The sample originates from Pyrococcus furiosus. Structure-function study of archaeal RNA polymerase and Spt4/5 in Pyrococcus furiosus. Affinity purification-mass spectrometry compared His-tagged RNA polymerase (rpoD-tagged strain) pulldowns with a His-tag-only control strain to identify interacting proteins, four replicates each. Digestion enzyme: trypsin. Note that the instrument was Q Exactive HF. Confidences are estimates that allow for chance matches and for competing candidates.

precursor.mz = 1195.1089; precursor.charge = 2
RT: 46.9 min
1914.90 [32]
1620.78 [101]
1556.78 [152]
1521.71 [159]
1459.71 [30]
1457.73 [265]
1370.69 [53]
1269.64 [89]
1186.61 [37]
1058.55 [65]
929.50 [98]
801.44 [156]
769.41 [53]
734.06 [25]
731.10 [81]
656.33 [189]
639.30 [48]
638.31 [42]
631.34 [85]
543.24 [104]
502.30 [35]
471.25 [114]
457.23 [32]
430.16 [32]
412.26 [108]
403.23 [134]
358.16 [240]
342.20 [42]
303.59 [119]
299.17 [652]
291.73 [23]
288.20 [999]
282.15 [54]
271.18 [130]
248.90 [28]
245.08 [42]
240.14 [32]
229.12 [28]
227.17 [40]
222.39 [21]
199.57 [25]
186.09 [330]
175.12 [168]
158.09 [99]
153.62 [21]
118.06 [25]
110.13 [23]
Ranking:
#1 NAIIDEIVSTM(ox)QEQGLEVDIR [confident]
Mods: oxidation on M11
Formula: C100H169N27O38S
Monoisotopic mass: 2388.1843 Da
Precursor error: +7.9 ppm
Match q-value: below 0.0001
Protein's organism: Pyrococcus furiosus
Observed mass: 2388.203 Da
Residues the ladder does not order: N1-A2, D5-E6, S9-M11, G15-L16
Assignments:
y2 288.20
b3 299.17
b2 186.09
y13-CH4SO 1457.73
b6 656.33
y1 175.12
y13 1521.71
y7 801.44
y3 403.23
a3 271.18
int. IIDE 471.25
b4 412.26
y14 1620.78
a2 158.09
y8 929.50
y11-CH4SO 1269.64
y5 631.34
y9 1058.55
b3-NH3 282.15
y12-CH4SO 1370.69
b7 769.41
b6-NH3 639.30
int. DE 245.08
b6-H2O 638.31
int. IID 342.20
int. II 227.17
y10 1186.61
y4 502.30
int. DEIV 457.23
int. ID 229.12